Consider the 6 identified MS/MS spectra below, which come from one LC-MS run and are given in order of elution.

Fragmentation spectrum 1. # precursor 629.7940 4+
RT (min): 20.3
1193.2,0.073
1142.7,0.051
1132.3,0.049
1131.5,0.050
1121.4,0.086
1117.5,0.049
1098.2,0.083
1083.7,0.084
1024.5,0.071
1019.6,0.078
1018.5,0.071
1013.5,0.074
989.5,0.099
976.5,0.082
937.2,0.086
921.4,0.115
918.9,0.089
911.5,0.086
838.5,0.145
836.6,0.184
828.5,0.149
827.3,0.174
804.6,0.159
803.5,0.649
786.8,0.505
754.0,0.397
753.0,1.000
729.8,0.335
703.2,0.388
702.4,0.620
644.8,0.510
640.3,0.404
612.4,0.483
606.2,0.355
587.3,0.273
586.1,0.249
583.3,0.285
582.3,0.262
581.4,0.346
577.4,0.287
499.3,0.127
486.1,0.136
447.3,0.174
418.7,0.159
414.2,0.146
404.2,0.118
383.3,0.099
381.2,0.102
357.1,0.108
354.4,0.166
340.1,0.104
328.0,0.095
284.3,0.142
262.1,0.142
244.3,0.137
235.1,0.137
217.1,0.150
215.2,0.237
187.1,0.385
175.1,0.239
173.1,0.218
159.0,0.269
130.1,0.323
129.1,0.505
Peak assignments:
| m/z | ion |
|---|---|
| 262.1 | y2 +DK |
| 447.3 | y4 +GK |
| 644.8 | y11²⁺ |
| 702.4 | y12²⁺ +D |
| 753.0 | y13²⁺ +T |
| 803.5 | y14²⁺ +T |
| 989.5 | y18²⁺ |
| 1131.5 | y20²⁺ +PW |
| 786.8 | y21³⁺ +P |
| 911.5 | b9 |
| 129.1 | y1-H2O |
Putative IDs:
1) GTPPWSDGLTTDDSERPQEGKDK	secure
Monoisotopic mass: 2515.1463 Da
Precursor error: +0.2 ppm
Source protein: Rab-like protein 6 (Rabl6, Q5U3K5)
Position in protein: 525-547
Measured neutral mass: 2515.147 Da
Order not fixed by the main ion series: G1-T2, P4-W5, S6-L9, D13-E19, G20-K21, D22-K23

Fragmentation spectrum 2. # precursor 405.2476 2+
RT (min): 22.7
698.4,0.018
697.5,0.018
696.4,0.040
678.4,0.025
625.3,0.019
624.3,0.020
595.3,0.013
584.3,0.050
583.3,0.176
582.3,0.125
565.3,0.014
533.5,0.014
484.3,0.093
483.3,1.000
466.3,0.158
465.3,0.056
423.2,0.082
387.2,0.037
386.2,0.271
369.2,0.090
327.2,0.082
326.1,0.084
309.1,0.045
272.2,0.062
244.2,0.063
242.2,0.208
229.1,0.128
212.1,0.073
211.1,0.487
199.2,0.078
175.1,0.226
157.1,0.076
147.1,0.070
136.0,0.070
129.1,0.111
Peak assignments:
| m/z | ion |
|---|---|
| 175.1 | y1 +R |
| 272.2 | y2 +P |
| 583.3 | y5 +PVD |
| 696.4 | y6 +L |
| 423.2 | b4 |
| 157.1 | y1-H2O |
| 369.2 | y3-H2O |
| 565.3 | y5-H2O |
| 678.4 | y6-H2O |
| 199.2 | a2 |
| 584.3 | y5 iso1 |
| 697.5 | y6 iso1 |
Putative IDs:
1) LLPVDPR	probable
2) LLVPDPR	outside chance
Two adjacent residues could be the other way round.
Monoisotopic mass: 808.4807 Da
Precursor error: -0.1 ppm
Source protein: ATPase family gene 2 protein homolog B (Afg2b, A0A7N9VSG0)
Position in protein: 16-22
Measured neutral mass: 808.481 Da
Order not fixed by the main ion series: P3-V4

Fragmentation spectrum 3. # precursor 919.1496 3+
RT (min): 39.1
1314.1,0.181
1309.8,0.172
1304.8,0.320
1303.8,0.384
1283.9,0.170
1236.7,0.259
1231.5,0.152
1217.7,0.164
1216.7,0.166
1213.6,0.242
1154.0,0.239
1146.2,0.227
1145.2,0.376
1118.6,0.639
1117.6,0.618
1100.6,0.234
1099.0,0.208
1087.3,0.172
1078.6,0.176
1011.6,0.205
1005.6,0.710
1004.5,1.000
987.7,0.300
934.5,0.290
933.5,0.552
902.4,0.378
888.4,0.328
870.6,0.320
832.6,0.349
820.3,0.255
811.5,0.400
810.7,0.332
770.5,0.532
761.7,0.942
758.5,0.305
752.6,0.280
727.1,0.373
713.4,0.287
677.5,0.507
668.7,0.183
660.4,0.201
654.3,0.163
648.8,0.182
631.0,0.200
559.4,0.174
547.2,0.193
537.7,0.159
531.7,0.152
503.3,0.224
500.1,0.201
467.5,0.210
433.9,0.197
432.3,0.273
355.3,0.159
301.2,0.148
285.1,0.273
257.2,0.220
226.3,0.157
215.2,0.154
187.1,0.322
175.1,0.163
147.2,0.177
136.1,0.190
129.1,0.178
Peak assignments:
| m/z | ion |
|---|---|
| 175.1 | y1 +R |
| 432.3 | y3 +KE |
| 660.4 | y5 +LD |
| 832.6 | y7 +TA |
| 933.5 | y8 +T |
| 467.5 | y8²⁺ |
| 1004.5 | y9 +A |
| 1117.6 | y10 +I |
| 559.4 | y10²⁺ |
| 1216.7 | y11 +V |
| 1303.8 | y12 +S |
| 987.7 | y20²⁺ |
| 1309.8 | y26²⁺ |
| 285.1 | b2 +HF |
| 654.3 | b6 |
| 648.8 | b13²⁺ |
| 677.5 | b14²⁺ +G |
| 727.1 | b15²⁺ +V |
| 770.5 | b16²⁺ +S |
| 820.3 | b17²⁺ +V |
| 713.4 | y6-H2O |
| 761.7 | b16-H2O²⁺ |
| 257.2 | a2 |
| 547.2 | y4 or b17³⁺ |
| 1100.6 | y22²⁺ or y10-NH3 |
| 934.5 | y8 iso1 |
| 1005.6 | y9 iso1 |
| 1304.8 | y12 iso1 |
Putative IDs:
1) HFNTGPKPSSTAAGVSVIATTALDKER	secure
Monoisotopic mass: 2754.4301 Da
Precursor error: -1.1 ppm
Source protein: Serine/threonine-protein kinase DCLK1 (Dclk1, Q9JLM8)
Position in protein: 684-710
Measured neutral mass: 2754.427 Da
Order not fixed by the main ion series: N3-P6, P8-A13, T21-A22, L23-D24, K25-E26

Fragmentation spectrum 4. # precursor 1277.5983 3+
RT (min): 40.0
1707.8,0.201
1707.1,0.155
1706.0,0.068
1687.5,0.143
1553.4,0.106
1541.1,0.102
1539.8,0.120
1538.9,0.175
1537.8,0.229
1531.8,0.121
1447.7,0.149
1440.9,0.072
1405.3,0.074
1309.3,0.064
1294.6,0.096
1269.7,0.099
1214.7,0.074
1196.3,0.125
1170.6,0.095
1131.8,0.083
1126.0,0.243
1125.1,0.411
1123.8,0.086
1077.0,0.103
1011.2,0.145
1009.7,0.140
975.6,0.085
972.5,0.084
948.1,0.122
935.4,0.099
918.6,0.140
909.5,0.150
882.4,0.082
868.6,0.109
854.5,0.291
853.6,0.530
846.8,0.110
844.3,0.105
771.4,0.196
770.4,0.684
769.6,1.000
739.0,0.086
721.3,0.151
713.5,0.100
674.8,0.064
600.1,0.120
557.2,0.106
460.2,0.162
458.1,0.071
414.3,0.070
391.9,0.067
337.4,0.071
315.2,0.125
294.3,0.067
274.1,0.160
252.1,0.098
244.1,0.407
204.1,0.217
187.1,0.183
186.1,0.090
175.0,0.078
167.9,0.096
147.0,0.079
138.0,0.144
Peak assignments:
| m/z | ion |
|---|---|
| 147.0 | y1 +K |
| 244.1 | y2 +P |
| 315.2 | y3 +A |
| 414.3 | y4 +V |
| 1440.9 | y14 |
| 1537.8 | y15 +P |
| 769.6 | y15²⁺ |
| 1706.0 | y17 +PA |
| 853.6 | y17²⁺ |
| 187.1 | b2 +GE |
| 460.2 | b5 +GES |
| 557.2 | b6 +P |
| 1196.3 | b26²⁺ |
| 1538.9 | y15 iso1 |
Putative IDs:
1) GEGESPPVNGTDEAAGATGDAIEPAPPSQEAEAKGEVAPK	probable
Monoisotopic mass: 3829.7766 Da
Precursor error: -0.9 ppm
Source protein: MARCKS-related protein (Marcksl1, P28667)
Position in protein: 44-83
Measured neutral mass: 3829.773 Da
Order not fixed by the main ion series: G1-E2, G3-S5, P7-E23, P24-A25, P27-E36

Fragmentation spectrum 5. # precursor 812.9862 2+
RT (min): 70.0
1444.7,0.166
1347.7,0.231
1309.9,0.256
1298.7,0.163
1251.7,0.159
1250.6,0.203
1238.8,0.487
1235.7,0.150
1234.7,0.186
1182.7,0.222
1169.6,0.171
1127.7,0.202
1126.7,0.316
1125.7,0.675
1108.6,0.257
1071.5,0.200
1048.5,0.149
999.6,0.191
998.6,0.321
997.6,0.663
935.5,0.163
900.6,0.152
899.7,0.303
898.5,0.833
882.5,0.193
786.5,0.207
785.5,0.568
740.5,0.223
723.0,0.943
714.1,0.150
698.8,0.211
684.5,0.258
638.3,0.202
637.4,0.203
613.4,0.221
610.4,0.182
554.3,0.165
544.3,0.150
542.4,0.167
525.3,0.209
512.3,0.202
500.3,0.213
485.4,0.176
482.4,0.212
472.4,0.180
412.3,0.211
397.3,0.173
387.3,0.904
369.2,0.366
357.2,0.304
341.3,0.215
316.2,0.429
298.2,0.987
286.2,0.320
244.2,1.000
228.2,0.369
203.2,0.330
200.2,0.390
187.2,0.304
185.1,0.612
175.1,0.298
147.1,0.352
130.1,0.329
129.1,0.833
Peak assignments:
| m/z | ion |
|---|---|
| 147.1 | y1 +K |
| 244.2 | y2 +P |
| 357.2 | y3 +L |
| 485.4 | y4 +Q |
| 613.4 | y5 +Q |
| 684.5 | y6 +A |
| 785.5 | y7 +T |
| 898.5 | y8 +L |
| 997.6 | y9 +V |
| 1125.7 | y10 +Q |
| 1238.8 | y11 +I |
| 1309.9 | y12 +A |
| 203.2 | b2 +TT |
| 316.2 | b3 +L |
| 387.3 | b4 +A |
| 500.3 | b5 +I |
| 129.1 | y1-H2O |
| 1108.6 | y10-NH3 |
| 554.3 | y10-H2O²⁺ |
| 185.1 | b2-H2O |
| 298.2 | b3-H2O |
| 369.2 | b4-H2O |
| 482.4 | b5-H2O |
| 610.4 | b6-H2O |
| 1250.6 | b12-H2O |
| 175.1 | a2 |
| 472.4 | a5 |
| 786.5 | y7 iso1 |
| 899.7 | y8 iso1 |
| 998.6 | y9 iso1 |
| 1126.7 | y10 iso1 |
Putative IDs:
1) TTLAIQVLTAQQLPK	secure
Monoisotopic mass: 1623.9560 Da
Precursor error: +1.2 ppm
Source protein: 1-phosphatidylinositol 4,5-bisphosphate phosphodiesterase delta-3 (Plcd3, Q8K2J0)
Position in protein: 656-670
Measured neutral mass: 1623.958 Da
Order not fixed by the main ion series: none

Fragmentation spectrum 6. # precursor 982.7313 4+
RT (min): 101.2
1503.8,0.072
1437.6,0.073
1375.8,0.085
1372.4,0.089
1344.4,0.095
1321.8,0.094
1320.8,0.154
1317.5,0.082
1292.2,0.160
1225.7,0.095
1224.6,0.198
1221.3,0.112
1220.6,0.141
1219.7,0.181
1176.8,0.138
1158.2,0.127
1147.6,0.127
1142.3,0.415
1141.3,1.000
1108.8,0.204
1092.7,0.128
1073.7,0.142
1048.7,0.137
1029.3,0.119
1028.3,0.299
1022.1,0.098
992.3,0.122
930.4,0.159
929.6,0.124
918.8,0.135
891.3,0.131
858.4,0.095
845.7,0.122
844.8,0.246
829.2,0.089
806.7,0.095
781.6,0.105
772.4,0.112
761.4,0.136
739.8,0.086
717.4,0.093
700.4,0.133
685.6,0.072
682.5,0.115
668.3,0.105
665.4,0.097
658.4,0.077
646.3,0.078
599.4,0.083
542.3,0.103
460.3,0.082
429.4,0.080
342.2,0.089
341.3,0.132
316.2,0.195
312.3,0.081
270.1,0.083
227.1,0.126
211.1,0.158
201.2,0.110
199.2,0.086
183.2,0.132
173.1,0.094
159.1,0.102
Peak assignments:
| m/z | ion |
|---|---|
| 460.3 | y4 |
| 717.4 | y7 +GTV |
| 1048.7 | y10 +SED |
| 1147.6 | y11 +V |
| 1375.8 | y13 +EV |
| 1503.8 | y14 +K |
| 1028.3 | y19²⁺ |
| 1092.7 | y20²⁺ +E |
| 1141.3 | y21²⁺ +P |
| 761.4 | y21³⁺ |
| 1176.8 | y22²⁺ +A |
| 1292.2 | y25²⁺ +GSS |
| 1320.8 | y26²⁺ +G |
| 201.2 | b2 +AE |
| 316.2 | b3 +D |
| 542.3 | b5 +PE |
| 599.4 | b6 +G |
| 700.4 | b7 +T |
| 930.4 | b9 +TE |
| 183.2 | b2-H2O |
| 173.1 | a2 |
Putative IDs:
1) AEDPEGTTEQETGGSSAPEPLEVIKEVVSEDGTVVTIK	secure
Monoisotopic mass: 3926.9008 Da
Precursor error: -1.2 ppm
Source protein: Kelch domain-containing protein 4 (Klhdc4, Q921I2)
Position in protein: 362-399
Measured neutral mass: 3926.896 Da
Order not fixed by the main ion series: A1-E2, P4-E5, T8-E9, Q10-T12, G14-S16, P20-I24, E26-V27, S29-D31, G32-V34, V35-K38

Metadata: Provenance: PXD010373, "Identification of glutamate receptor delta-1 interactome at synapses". The sample under study is from Mus musculus. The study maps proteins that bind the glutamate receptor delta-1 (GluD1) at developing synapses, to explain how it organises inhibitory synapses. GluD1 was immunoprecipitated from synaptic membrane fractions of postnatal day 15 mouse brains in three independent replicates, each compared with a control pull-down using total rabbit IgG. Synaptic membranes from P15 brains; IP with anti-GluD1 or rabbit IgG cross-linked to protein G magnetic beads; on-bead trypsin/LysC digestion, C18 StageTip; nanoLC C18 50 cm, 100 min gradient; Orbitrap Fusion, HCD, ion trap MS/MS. Conditions of this sample: strain: Swiss; material: brain synaptic membrane fraction; time: postnatal day 15; extract: immunoprecipitation, on-bead tryptic digest. Peptides were produced with trypsin as the protease. Acquisition details: instrument Orbitrap Fusion Lumos, fragmentation HCD. Fragment tolerance: 0.5 m/z.